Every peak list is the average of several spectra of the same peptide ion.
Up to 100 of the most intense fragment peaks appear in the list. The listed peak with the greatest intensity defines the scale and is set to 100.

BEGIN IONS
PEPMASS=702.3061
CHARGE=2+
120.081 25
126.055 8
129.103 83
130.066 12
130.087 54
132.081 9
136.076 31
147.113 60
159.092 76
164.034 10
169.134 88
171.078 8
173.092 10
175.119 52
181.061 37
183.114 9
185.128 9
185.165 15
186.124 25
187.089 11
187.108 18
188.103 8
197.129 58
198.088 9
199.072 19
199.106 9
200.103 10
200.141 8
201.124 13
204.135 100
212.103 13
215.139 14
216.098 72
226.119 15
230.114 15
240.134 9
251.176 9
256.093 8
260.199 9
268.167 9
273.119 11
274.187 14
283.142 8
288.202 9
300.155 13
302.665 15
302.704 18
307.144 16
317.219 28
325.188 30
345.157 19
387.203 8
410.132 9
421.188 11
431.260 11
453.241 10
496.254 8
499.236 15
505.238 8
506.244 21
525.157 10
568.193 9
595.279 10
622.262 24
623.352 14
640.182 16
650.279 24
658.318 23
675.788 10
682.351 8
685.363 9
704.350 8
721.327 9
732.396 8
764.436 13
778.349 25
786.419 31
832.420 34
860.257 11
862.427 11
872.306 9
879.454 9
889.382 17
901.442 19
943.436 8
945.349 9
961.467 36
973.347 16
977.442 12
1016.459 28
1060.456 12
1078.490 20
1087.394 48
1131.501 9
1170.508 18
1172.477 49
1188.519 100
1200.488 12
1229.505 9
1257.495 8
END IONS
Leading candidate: SQGDDDYGLNLGK, carrying a sodium ion in place of a proton (+21.982 Da) at an undetermined site, probability 0.99
Matched peaks:
mz,ion
204.135,y2
1188.519,y11
129.103,y1-H2O
216.098,b2
147.113,y1
130.087,y1-NH3
1172.477,a11
1087.394,b10
136.076,immonium Y
317.219,y3
1016.459,y9
186.124,y2-H2O
650.279,y12-NH3 2+
199.072,b2-NH3
1170.508,y11-H2O
187.108,y2-NH3
640.182,b6
973.347,b9
764.436,y7
1200.488,b11
431.260,y4
860.257,b8
273.119,b3
862.427,y8-NH3
525.157,b5
945.349,a9
879.454,y8
1131.501,y10
1229.505,a12
198.088,b2-H2O
188.103,a2
256.093,b3-NH3
1257.495,b12

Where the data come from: Taxonomy: Escherichia coli. Dissociation method: HCD.